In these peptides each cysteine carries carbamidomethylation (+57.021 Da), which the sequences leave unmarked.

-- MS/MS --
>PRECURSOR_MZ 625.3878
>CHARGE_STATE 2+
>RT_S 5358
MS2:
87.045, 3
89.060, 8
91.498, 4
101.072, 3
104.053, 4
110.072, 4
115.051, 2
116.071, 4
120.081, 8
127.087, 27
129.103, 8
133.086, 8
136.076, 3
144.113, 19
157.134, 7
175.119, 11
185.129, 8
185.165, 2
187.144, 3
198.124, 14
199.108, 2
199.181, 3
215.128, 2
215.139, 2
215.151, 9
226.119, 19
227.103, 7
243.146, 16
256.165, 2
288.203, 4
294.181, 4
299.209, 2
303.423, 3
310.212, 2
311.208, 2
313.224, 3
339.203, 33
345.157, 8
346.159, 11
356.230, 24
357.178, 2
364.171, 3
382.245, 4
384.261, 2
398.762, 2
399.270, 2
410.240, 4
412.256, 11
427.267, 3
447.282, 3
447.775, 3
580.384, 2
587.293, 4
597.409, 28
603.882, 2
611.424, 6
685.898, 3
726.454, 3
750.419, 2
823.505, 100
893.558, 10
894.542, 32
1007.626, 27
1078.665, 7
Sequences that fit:
1. K(+43.01)ALAPEPLVIR 0.85
2. (+43.01)-KALAPEPLVIR 0.05
Molecular formula: C57H100N16O15
Matched intensity: 68%
Taxon: Candidatus Nitrospira
Neutral mass: 1248.761 Da
Assignments (first sequence): 144.113 -> a1 | 157.134 -> int AL-28 | 175.119 -> y1 | 185.129 -> int AL | 199.108 -> int PE-28 | 215.151 -> a2 | 226.119 -> b2-17 | 227.103 -> int PE | 243.146 -> b2 | 256.165 -> int ALA | 288.203 -> y2 | 299.209 -> y5^2 | 310.212 -> int PLV | 339.203 -> b3-17 | 356.230 -> b3 | 399.270 -> a4 | 410.240 -> b4-17 | 412.256 -> y7^2 | 427.267 -> b4 | 447.775 -> y8^2 | 580.384 -> y5-17 | 597.409 -> y5 | 726.454 -> y6 | 750.419 -> b7 | 823.505 -> y7 | 894.542 -> y8 | 1007.626 -> y9 | 1078.665 -> y10

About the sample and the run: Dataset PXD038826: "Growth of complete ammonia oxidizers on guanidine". Sample origin: Candidatus Nitrospira inopinata. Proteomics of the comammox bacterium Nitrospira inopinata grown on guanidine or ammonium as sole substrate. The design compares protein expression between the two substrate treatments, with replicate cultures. Enzymatic digestion was performed using trypsin. Peptides were fragmented with HCD and the spectra were recorded on Q Exactive HF.